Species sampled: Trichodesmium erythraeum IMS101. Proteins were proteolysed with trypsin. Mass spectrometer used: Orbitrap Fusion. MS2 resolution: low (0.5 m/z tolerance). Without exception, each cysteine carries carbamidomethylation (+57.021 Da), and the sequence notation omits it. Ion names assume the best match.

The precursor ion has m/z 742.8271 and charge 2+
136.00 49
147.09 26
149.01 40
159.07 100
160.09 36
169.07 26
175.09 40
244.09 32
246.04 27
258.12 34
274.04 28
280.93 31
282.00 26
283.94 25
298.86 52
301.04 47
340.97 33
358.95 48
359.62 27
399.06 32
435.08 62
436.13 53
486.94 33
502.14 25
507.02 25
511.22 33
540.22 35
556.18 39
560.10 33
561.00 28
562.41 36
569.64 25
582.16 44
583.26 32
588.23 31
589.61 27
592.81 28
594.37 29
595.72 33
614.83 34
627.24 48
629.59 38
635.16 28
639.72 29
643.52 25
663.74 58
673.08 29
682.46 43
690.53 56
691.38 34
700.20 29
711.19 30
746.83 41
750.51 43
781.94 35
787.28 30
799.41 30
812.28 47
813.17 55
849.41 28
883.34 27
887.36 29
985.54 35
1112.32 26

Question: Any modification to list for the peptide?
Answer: Modifications to report: none.

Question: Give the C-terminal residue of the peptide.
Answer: K, lysine.

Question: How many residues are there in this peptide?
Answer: It contains 12 residues.

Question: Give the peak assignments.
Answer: [(147.09, "y1"), (435.08, "y3"), (582.16, "y4"), (711.19, "y5"), (812.28, "y6"), (883.34, "y7"), (1112.32, "y9"), (673.08, "b6"), (169.07, "b2-H2O")]

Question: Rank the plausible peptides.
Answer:
1. VSWNDATEFCQK: almost certain

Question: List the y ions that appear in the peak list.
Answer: y1, y3, y4, y5, y6, y7 and y9.